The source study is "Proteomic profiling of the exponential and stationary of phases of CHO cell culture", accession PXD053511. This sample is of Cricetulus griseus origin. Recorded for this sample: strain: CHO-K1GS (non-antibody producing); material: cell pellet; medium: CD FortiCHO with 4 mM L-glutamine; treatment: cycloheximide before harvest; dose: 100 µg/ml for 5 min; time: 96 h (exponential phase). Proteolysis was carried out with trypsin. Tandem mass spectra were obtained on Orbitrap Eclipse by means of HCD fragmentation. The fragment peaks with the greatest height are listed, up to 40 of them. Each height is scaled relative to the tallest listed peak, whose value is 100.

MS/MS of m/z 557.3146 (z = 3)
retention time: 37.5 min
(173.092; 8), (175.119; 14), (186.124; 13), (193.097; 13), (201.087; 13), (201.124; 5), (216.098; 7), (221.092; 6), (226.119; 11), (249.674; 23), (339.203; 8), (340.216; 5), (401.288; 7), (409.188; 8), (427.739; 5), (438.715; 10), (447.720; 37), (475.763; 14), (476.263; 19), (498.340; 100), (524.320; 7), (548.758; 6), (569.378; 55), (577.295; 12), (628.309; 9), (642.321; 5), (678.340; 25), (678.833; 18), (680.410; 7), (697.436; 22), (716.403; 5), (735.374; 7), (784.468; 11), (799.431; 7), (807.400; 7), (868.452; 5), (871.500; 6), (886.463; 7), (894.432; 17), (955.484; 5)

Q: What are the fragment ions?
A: 175.119 y1 +R; 401.288 y3 +LL; 498.340 y4 +P; 249.674 y4^2; 569.378 y5 +A; 697.436 y6 +Q; 784.468 y7 +S; 871.500 y8 +S; 186.124 b2 +GK; 524.320 b5 +PQI; 799.431 b8 +STS; 886.463 b9 +S; 680.410 y6-17; 427.739 y8-17^2; 868.452 b9-18; 955.484 b10-18; 201.124 internal IS; 216.098 internal SQ; 226.119 internal PQ; 339.203 internal PQI

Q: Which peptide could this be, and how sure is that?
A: GKPQISTSSSQAPLLR
ID confidence: very strong

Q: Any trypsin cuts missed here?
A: It has none.

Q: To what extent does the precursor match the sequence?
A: theoretical_mz=557.3126; error=+3.6 ppm.

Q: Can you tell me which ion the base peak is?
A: The signal at m/z 498.340 is annotated y4: the last 4 residues (PLLR), charge 1+.

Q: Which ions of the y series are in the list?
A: y1, y3, y4, y5, y6, y7 and y8.